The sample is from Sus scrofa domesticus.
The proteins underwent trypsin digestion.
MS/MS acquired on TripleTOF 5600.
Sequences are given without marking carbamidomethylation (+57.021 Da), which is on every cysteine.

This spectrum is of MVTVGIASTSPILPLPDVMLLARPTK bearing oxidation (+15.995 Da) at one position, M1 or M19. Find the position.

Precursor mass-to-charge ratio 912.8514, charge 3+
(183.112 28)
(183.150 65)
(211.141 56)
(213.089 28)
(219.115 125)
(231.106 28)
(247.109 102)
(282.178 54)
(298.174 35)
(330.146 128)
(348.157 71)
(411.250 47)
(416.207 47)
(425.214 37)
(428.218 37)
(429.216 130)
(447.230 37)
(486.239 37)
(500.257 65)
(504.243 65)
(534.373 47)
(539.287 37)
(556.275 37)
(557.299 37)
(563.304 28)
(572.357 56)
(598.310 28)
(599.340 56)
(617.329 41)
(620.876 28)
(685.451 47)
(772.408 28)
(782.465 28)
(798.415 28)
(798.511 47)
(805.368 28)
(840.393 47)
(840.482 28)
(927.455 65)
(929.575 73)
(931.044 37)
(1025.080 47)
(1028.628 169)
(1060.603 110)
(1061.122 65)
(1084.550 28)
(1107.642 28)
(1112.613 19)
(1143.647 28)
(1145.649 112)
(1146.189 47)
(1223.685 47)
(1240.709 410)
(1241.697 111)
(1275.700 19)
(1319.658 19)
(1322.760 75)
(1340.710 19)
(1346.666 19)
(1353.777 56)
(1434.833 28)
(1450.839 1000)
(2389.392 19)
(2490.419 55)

The modified residue is M1: M(+15.99)VTVGIASTSPILPLPDVMLLARPTK. A fit to y9 at 1028.628, y11 at 1240.709 and y13 at 1450.839 is obtained with M1 and not with M19.

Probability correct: 0.99
Ions assigned: 183.112 [b2-CH4SO], 183.150 [int. PI-CO], 211.141 [int. PI], 219.115 [a2], 247.109 [b2], 298.174 [int. SPI], 330.146 [b3-H2O], 348.157 [b3], 429.216 [b4-H2O], 447.230 [b4], 486.239 [b5-H2O], 504.243 [b5], 556.275 [int. PDVML], 572.357 [y5], 617.329 [b6], 782.465 [y14++], 798.511 [y7], 929.575 [y8], 931.044 [y17++], 1025.080 [y19++], 1028.628 [y9], 1060.603 [y20++], 1143.647 [y10], 1145.649 [y22++], 1223.685 [y11-NH3], 1240.709 [y11], 1353.777 [y12], 1450.839 [y13], 2389.392 [y23], 2490.419 [y24]